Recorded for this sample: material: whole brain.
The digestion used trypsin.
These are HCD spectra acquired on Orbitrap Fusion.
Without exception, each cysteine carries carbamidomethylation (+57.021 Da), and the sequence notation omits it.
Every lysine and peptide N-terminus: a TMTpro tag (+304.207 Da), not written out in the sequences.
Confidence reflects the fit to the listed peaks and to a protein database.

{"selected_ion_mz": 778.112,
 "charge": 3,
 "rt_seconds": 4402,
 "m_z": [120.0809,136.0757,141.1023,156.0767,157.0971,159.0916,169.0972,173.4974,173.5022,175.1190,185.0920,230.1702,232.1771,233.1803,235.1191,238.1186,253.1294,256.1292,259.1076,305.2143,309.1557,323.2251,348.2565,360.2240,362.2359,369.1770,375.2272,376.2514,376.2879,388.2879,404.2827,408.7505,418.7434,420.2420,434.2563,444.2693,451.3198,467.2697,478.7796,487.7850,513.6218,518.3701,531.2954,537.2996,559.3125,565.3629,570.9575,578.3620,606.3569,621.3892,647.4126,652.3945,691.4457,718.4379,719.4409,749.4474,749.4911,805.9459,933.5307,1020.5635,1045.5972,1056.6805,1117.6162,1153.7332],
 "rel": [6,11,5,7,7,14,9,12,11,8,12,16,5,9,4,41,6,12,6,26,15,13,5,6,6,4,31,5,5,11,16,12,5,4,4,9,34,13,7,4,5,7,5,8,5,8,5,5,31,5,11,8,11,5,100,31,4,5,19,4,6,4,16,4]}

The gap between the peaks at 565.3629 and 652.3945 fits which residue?
Taking the difference yields 87.0316, in agreement with serine (S), residue mass 87.0320.

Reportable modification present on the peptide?
Modifications to report: none.

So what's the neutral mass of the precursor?
Applying (m/z − 1.00728) × 3 yields 2331.314 Da.

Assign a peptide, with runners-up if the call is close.
GPFLPASAVAPSPSPSNK (firm)

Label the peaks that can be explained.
[(120.0809, "Imm-F"), (141.1023, "int PA-CO"), (157.0971, "int PS-CO"), (169.0972, "int PA"), (185.0920, "int PS"), (238.1186, "int PAS-H2O"), (256.1292, "int PAS"), (305.2143, "tag ion"), (362.2359, "b(1)"), (369.1770, "int PSPS"), (375.2272, "y(4)²⁺"), (418.7434, "y(5)²⁺"), (451.3198, "y(1)"), (467.2697, "y(6)²⁺"), (559.3125, "y(8)²⁺"), (565.3629, "y(2)"), (578.3620, "a(3)"), (606.3569, "b(3)"), (652.3945, "y(3)"), (691.4457, "a(4)"), (719.4409, "b(4)"), (749.4474, "y(4)"), (933.5307, "y(6)"), (1020.5635, "y(7)"), (1045.5972, "b(8)"), (1117.6162, "y(8)")]

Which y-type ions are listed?
y1, y2, y3, y4, y5, y6, y7 and y8.

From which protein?
FAST kinase domain-containing protein 4 (Tbrg4, Q5M9G9), residues 468 to 485.